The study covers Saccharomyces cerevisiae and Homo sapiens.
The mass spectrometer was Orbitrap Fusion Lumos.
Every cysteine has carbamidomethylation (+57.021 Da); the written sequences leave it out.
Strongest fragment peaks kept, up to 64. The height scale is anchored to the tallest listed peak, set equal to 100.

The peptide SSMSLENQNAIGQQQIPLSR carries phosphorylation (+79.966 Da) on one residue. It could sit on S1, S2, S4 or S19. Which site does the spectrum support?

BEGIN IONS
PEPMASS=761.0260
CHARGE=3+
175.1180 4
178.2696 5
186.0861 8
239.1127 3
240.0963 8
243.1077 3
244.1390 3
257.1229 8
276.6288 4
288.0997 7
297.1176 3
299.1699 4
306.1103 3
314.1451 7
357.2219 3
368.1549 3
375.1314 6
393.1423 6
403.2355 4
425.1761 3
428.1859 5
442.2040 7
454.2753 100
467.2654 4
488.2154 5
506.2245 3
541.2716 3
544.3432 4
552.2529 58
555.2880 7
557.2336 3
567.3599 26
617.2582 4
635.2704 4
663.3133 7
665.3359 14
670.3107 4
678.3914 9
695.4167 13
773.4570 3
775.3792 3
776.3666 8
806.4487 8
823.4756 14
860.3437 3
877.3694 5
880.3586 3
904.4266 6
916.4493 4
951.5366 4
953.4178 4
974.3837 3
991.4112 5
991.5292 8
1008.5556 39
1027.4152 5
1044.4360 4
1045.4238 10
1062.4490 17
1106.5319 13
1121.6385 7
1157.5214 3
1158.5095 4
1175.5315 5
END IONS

The fragment evidence, y(4) at 552.2529, y(5) at 665.3359 and b(10) at 1062.4490, agrees with S19 but not with S4. Agreement with y(4) at 552.2529, y(5) at 665.3359 and b(10) at 1062.4490 is found for S19 but not for S2. The signal assigned to y(4) at 552.2529, y(5) at 665.3359 and b(10) at 1062.4490 is compatible with S19 and not with S1. Site assignment: S19 (SSMSLENQNAIGQQQIPLS(ph)R).

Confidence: secure
Peak annotations: y(4)-98 at 454.2753, y(4) at 552.2529, y(9)-98 at 1008.5556, y(5)-98 at 567.3599, b(10) at 1062.4490, y(7)-98 at 823.4756, y(5) at 665.3359, y(9) at 1106.5319, y(6)-98 at 695.4167, b(10)-17 at 1045.4238, int NA at 186.0861, y(6)-17 at 776.3666, int QQ at 257.1229, int QNA at 314.1451, y(10)-98 at 1121.6385, int GQQQ at 442.2040, b(3)-18 at 288.0997, b(4)-18 at 375.1314, y(7)-17 at 904.4266, b(4) at 393.1423, b(8) at 877.3694, int NQNA at 428.1859, b(9) at 991.4112, b(11) at 1175.5315, b(5)-18 at 488.2154, y(1) at 175.1180, b(11)-17 at 1158.5095, int NAI at 299.1699, int QQIP at 467.2654, b(10)-18 at 1044.4360, y(8)-98 at 951.5366, b(6)-18 at 617.2582, y(4)(2+) at 276.6288, b(6) at 635.2704, b(8)-17 at 860.3437, y(6)-18 at 775.3792, y(3)-98 at 357.2219, b(11)-18 at 1157.5214, b(5) at 506.2245, y(2)-98 at 244.1390, b(9)-17 at 974.3837, b(3) at 306.1103, int NQ at 243.1077